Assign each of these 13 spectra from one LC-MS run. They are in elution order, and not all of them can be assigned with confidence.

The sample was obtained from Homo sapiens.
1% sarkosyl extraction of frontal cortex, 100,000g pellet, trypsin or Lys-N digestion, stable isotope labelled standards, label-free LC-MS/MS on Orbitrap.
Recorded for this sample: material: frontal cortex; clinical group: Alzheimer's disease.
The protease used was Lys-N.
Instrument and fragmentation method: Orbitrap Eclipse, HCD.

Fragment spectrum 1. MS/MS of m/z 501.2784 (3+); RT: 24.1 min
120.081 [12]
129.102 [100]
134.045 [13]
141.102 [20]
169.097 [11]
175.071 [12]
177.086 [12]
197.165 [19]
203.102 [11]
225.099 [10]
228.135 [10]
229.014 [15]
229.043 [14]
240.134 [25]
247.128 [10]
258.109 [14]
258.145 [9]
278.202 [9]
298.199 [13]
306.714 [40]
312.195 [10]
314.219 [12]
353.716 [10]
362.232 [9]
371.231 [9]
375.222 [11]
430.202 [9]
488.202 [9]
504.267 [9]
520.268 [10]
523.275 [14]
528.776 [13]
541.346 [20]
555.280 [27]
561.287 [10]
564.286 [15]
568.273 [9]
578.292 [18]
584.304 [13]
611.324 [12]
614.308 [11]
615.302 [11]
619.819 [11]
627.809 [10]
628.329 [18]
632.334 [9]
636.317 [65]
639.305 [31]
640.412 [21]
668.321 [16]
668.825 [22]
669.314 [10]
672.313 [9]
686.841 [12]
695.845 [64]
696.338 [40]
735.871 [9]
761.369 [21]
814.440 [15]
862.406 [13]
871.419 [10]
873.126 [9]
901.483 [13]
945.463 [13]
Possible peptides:
1) KK(+57.02)LNVTEQEKID (0.60)
2) (+57.02)-KKLNVTEQEKID (0.10)
Assigned peaks (first sequence): y6 761.369 | b5 640.412 | b4 541.346 | y7 862.406 | y1 134.045 | b2 314.219 | y5-NH3 615.302 | y5-H2O 614.308 | y3 375.222 | b5-NH3++ 312.195 | y2 247.128 | y5 632.334 | y4 504.267 | b6-H2O++ 362.232 | b6++ 371.231

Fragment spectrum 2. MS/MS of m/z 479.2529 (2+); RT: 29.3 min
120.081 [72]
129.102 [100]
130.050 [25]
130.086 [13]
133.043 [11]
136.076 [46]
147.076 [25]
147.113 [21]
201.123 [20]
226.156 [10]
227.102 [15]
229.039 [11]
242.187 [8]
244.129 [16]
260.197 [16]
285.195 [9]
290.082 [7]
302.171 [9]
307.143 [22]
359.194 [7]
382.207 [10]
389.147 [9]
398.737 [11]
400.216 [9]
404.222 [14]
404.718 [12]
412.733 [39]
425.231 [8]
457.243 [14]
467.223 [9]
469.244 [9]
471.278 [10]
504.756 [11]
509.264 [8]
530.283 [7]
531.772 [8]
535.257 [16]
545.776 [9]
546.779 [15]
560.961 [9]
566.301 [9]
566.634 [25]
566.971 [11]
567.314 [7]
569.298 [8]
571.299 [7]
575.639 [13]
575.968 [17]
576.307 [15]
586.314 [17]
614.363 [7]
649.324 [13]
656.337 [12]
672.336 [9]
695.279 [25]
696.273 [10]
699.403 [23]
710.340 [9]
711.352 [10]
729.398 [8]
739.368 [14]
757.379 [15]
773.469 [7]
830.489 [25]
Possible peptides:
1) KGVDAQGTLS(-18.01) (0.35)
Assigned peaks: y2 201.123 | b8 757.379 | b8-H2O 739.368 | b7 656.337 | b4-H2O 382.207 | y3 302.171 | b3 285.195 | y5-H2O 469.244 | b4 400.216 | y4 359.194

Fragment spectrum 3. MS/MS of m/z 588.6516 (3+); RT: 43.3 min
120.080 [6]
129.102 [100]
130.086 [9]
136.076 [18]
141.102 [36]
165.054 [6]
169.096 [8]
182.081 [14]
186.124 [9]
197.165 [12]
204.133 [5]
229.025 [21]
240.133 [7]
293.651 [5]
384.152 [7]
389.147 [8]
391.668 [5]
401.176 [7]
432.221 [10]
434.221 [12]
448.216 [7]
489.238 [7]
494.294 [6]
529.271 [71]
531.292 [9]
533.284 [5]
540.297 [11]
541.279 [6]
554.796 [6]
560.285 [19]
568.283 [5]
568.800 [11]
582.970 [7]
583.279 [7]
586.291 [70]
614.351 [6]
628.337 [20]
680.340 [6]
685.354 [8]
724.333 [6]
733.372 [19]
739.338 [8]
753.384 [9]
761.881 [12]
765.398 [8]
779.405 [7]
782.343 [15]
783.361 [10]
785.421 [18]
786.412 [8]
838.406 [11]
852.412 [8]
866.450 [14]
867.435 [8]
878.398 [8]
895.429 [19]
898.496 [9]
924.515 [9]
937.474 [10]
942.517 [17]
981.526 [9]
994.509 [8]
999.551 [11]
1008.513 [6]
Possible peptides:
1) K(+57.02)IGSLDNITHVPGGGNK (0.25)
2) KIGSLD(+57.02)NITHVPGGGNK (0.25)
3) (+57.02)-KIGSLDNITHVPGGGNK (0.15)
Assigned peaks (first sequence): y1-H2O 129.102 | y6 529.271 | b2-H2O++ 141.102 | y7 628.337 | b10-NH3++ 560.285 | y15++ 733.372 | b7 785.421 | y9 866.450 | b10++ 568.800 | b9 999.551 | y5 432.221 | b8 898.496 | b9-H2O 981.526 | y1-NH3 130.086 | y8 765.398 | parent-NH3+++ 582.970

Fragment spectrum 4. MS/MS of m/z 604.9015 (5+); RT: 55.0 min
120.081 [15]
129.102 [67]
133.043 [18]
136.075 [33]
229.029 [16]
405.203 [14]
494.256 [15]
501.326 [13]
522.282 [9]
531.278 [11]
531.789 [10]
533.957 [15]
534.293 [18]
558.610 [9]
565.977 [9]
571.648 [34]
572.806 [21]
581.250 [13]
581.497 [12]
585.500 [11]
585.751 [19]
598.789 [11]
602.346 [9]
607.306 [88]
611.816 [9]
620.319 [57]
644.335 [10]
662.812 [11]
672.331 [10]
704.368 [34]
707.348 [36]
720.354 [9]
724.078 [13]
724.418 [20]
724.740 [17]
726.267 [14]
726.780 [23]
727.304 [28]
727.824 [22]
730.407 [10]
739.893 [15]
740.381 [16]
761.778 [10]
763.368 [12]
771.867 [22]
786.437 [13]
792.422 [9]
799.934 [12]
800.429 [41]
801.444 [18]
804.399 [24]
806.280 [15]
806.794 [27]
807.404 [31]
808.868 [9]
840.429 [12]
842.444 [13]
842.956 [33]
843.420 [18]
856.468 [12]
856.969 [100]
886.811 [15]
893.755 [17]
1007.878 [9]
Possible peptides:
1) KTLPN(+0.98)GRDALDGPAAEAEPEHSFDGLRR (0.75)
Assigned peaks: y10++ 607.306 | b12++ 620.319 | y12++ 707.348 | b14++ 704.368 | b16++ 804.399 | y13++ 771.867 | b10++ 534.293 | y8++ 494.256 | b15++ 739.893 | immonium F 120.081 | y10+++ 405.203 | y4 501.326 | y13-NH3++ 763.368 | y11-H2O++ 662.812 | y10-NH3++ 598.789 | b12-NH3++ 611.816

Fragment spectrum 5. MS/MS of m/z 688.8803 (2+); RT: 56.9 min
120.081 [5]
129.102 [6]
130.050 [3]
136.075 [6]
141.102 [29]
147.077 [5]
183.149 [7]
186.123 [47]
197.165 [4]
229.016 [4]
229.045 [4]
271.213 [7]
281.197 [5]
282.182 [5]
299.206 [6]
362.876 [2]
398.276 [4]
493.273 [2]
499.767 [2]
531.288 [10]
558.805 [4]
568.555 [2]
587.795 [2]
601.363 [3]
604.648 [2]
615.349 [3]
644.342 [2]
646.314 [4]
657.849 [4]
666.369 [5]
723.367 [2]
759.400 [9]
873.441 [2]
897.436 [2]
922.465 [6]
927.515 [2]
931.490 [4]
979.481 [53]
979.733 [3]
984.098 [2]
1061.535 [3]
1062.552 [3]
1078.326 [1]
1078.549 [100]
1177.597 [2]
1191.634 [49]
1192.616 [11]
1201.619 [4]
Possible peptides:
1) (+57.02)-KLVGYLDRNLE (0.60)
2) K(+57.02)LVGYLDRNLE (0.30)
Assigned peaks (first sequence): y9 1078.549 | y8 979.481 | y10 1191.634 | b1 186.123 | y4 531.288 | y6 759.400 | a2 271.213 | b2 299.206 | y7 922.465 | immonium Y 136.075 | b2-NH3 282.182 | b2-H2O 281.197 | y5 646.314 | b9++ 558.805 | b3 398.276 | y9-NH3 1061.535 | y1-H2O 130.050 | b10++ 615.349 | b8-NH3++ 493.273

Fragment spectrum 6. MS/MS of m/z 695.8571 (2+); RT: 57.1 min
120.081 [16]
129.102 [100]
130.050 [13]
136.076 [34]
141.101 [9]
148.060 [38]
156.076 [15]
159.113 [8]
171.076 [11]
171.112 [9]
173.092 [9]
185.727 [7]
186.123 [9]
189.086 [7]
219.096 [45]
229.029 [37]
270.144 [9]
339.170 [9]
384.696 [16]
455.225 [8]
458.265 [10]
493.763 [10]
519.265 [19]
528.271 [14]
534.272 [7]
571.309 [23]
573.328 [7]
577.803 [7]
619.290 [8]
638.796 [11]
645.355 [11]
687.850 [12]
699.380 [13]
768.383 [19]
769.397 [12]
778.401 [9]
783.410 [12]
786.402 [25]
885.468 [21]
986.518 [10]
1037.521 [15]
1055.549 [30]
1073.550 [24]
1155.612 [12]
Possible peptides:
1) KEN(+0.98)VVQSVTSVAE (0.95)
Assigned peaks: y2 219.096 | y1 148.060 | b10-H2O 1055.549 | b7 786.402 | b10 1073.550 | b5 571.309 | b8 885.468 | b7-H2O 768.383 | b7-H2O++ 384.696 | b10-H2O++ 528.271 | y1-H2O 130.050 | TS-H2O internal 171.076 | b9 986.518 | b9++ 493.763 | VA internal 171.112 | TS internal 189.086 | b11-H2O++ 577.803

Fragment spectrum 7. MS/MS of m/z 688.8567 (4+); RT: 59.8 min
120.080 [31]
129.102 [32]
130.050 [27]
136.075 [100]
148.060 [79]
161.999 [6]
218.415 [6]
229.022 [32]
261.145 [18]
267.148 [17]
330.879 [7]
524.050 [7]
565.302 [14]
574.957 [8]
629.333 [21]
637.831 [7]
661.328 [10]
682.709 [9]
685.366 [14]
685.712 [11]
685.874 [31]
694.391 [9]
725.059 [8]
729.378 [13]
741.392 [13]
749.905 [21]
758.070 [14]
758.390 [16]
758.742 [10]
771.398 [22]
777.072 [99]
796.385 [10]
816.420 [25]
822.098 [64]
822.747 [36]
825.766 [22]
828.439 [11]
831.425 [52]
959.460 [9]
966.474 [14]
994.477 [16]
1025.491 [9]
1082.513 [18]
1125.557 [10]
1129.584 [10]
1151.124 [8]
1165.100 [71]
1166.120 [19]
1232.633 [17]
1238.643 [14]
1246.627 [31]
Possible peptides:
1) KLSRSNEK(+57.02)EQLQGLNDRFAGYIE (0.10)
2) KLSRSNE(+57.02)KEQLQGLNDRFAGYIE (0.10)
3) KLSRSNEKE(+57.02)QLQGLNDRFAGYIE (0.10)
Assigned peaks (first sequence): immonium Y 136.075 | b20+++ 777.072 | y1 148.060 | b20++ 1165.100 | b21+++ 831.425 | b21++ 1246.627 | immonium F 120.080 | b11++ 685.874 | y1-H2O 130.050 | b10++ 629.333 | b12++ 749.905 | y2 261.145 | y18-NH3++ 1082.513 | b19+++ 758.070 | b17+++ 685.366 | b9++ 565.302 | b12-NH3++ 741.392 | b9 1129.584 | y19-H2O++ 1125.557 | y17-NH3++ 1025.491

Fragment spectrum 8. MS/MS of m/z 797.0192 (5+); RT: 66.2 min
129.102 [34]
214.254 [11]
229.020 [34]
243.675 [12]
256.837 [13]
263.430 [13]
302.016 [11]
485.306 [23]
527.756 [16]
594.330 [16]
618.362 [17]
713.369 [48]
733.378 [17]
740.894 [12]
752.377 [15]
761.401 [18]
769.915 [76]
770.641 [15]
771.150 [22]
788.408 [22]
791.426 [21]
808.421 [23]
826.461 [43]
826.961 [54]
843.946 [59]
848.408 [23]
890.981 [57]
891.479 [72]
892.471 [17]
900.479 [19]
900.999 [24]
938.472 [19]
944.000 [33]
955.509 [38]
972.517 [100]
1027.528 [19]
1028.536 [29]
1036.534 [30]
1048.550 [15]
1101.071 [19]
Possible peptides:
1) KKLDPAQSASRENLLEEQGSIALRQEQIDN(+0.98)QTRIT (0.85)
Assigned peaks: y17++ 972.517 | b14++ 769.915 | y15-H2O++ 891.479 | y14++ 843.946 | b16++ 890.981 | b15++ isotope 826.961 | b13++ 713.369 | b15++ 826.461 | b17++ 955.509 | b2++ 129.102 | y16++ 944.000 | y18++ 1036.534 | b4 485.306 | y7 848.408 | y13++ 808.421 | y15++ 900.479 | y18-H2O++ 1027.528 | y19++ 1101.071 | b14-NH3++ 761.401 | y5 618.362 | y6 733.378 | b16+++ 594.330

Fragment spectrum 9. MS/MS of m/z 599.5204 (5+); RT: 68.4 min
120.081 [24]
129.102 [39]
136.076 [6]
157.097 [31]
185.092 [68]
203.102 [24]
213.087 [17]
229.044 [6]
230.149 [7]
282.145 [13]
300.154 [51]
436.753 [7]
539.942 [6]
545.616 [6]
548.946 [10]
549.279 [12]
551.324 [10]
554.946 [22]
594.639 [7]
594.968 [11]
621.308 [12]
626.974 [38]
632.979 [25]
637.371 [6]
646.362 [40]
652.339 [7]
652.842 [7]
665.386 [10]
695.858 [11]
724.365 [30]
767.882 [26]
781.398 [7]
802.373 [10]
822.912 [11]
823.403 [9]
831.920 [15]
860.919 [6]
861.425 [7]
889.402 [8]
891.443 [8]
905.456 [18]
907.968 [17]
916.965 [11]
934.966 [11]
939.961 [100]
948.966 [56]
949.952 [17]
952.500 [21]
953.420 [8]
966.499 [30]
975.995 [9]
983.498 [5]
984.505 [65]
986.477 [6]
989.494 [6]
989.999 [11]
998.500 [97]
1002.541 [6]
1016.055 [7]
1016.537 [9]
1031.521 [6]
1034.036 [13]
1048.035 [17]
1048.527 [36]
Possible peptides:
1) KTPIAVRFSTVAGESGSADTVRDPRGFAV via the M+2 peak (0.90)
Assigned peaks: y6 646.362 | y14++ 724.365 | y15++ 767.882 | immonium F 120.081 | y13++ 695.858 | b10++ 551.324 | y16-H2O++ 823.403 | y17++ isotope 861.425 | y12++ isotope 652.842 | y12++ 652.339 | b2 230.149 | y17++ 860.919

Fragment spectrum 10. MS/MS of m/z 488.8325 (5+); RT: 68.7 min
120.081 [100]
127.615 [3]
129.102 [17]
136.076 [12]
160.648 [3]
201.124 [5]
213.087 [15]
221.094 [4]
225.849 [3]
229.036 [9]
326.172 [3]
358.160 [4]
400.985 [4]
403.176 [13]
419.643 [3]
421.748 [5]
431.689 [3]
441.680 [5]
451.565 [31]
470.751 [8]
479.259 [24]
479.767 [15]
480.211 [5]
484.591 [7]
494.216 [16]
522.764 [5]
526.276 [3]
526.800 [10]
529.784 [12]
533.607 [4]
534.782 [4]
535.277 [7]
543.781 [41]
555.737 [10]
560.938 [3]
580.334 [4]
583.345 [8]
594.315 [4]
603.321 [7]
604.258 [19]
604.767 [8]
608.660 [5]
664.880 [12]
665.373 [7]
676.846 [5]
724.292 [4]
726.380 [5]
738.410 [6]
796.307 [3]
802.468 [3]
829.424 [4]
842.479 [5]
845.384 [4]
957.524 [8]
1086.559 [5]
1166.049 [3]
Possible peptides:
1) KLRFPAEDEFPDLSAHNN(+0.98)HMA (0.45)
2) KLRFPAEDEFPDLSAHN(+0.98)NHMA (0.40)
Assigned peaks (first sequence): immonium F 120.081 | b9++ 543.781 | b8++ 479.259 | y11++ 604.258 | PD internal 213.087 | y11+++ 403.176 | y10++ 555.737 | b8 957.524 | b8-NH3++ 470.751 | b9-NH3++ 535.277 | b7++ 421.748 | LS internal 201.124 | y8++ 441.680 | b9 1086.559 | b7 842.479 | b9-H2O++ 534.782 | y6 724.292 | y2 221.094 | y3 358.160 | PDL internal 326.172

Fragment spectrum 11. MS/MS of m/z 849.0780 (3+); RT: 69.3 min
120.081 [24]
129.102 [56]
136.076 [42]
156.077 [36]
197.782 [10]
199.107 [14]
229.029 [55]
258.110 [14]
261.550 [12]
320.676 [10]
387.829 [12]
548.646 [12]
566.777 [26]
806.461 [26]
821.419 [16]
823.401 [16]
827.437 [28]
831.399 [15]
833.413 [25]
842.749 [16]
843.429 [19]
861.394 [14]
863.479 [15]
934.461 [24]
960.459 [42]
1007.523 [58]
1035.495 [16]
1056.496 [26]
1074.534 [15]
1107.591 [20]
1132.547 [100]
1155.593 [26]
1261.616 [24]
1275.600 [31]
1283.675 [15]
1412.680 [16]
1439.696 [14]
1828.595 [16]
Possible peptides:
1) KNVASGGGGVGDGVQEPTTGNWRGML via the M+1 peak (0.90)
Assigned peaks: y10 1132.547 | b10 827.437 | y10++ 566.777 | b14 1155.593 | b13 1056.496 | y7 833.413 | y11 1261.616 | y8 934.461 | y9 1035.495 | b16 1412.680 | parent-H2O+++ 842.749

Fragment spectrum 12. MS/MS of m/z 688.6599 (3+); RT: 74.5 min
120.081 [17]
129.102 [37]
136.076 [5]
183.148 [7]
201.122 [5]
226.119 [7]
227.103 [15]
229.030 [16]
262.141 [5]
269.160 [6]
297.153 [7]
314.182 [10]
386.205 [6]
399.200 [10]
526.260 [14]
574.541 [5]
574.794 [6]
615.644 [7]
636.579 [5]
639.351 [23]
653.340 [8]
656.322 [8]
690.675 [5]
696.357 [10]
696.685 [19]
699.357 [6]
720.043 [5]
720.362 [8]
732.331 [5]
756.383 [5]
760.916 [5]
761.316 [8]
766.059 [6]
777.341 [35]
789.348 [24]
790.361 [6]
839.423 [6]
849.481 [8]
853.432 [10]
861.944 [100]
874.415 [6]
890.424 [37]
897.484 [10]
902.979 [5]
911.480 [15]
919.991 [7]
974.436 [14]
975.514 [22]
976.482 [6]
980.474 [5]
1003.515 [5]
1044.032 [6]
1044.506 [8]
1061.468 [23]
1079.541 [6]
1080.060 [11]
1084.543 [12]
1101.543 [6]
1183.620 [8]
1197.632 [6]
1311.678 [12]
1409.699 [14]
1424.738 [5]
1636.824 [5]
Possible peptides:
1) KAADFEDLLSGQGFN(+0.98)AHKD (0.95)
Assigned peaks: b8 890.424 | b7 777.341 | y7 789.348 | y10 1061.468 | a9 975.514 | immonium F 120.081 | y9 974.436 | y3 399.200 | b4 386.205 | b9 1003.515 | y2 262.141 | y6 732.331

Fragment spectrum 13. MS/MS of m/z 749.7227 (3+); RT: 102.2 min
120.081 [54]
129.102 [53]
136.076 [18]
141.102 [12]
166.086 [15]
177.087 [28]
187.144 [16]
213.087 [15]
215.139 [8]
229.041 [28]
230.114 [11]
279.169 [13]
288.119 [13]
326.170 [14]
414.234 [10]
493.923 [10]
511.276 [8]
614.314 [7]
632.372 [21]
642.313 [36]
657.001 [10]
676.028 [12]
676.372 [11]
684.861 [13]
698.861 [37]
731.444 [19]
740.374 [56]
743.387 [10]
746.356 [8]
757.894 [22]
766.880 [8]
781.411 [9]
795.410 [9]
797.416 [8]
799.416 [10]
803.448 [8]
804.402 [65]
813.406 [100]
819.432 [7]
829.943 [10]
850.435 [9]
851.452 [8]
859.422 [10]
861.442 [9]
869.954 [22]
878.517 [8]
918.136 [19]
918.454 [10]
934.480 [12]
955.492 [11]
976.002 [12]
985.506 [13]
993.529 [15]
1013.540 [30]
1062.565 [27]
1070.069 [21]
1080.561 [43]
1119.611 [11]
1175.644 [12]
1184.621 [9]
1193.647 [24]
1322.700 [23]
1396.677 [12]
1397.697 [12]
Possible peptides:
1) KE(+57.02)VFTRFC(+57.02)TGLTQIETLF (0.35)
Assigned peaks: b13++ 813.406 | b13-H2O++ 804.402 | b12-H2O++ 740.374 | immonium F 120.081 | b11++ 698.861 | b10++ 642.313 | b14++ 869.954 | y1 166.086 | y2 279.169 | b16-H2O++ 976.002 | b15++ 934.480 | b3 414.234 | b14-NH3++ 861.442 | y7 851.452